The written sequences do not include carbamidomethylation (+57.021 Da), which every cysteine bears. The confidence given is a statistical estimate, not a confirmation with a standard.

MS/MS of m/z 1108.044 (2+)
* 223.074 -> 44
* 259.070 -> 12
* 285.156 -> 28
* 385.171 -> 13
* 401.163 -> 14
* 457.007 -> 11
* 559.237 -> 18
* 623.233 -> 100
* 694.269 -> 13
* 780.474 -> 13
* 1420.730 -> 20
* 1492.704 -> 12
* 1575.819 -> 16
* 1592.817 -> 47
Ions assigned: y2 +M[Oxidation]G (223.074), y6 (623.233), y7 +A (694.269), b3 +NAV (285.156), b14 (1420.730), b16 +TA (1592.817), y6-CH4SO (559.237), b16-NH3 (1575.819), PSSE internal (401.163)
Matches:
1) NAVLGIYPHLADGVTAPSSEM[Oxidation]G	0.60
Observed mass: 2214.073 Da

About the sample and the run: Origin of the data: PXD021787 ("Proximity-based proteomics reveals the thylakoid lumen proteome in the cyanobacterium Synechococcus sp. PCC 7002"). The study covers Synechococcus sp. and Picosynechococcus sp. PCC 7002. The sample: strain: PCC 7002; material: cells; medium: A+ medium, 37 °C, continuous light; treatment: biotin-phenol 2.5 mM 30 min then H2O2 10 mM 1 min (APEX2 labelling); extract: streptavidin enrichment of biotinylated proteins, on-bead trypsin digest. Digestion was done with trypsin. Mass spectrometer: Q Exactive HF-X. These are deconvoluted peaks, so an ion of higher charge, the precursor included, can appear at its 1+ m/z.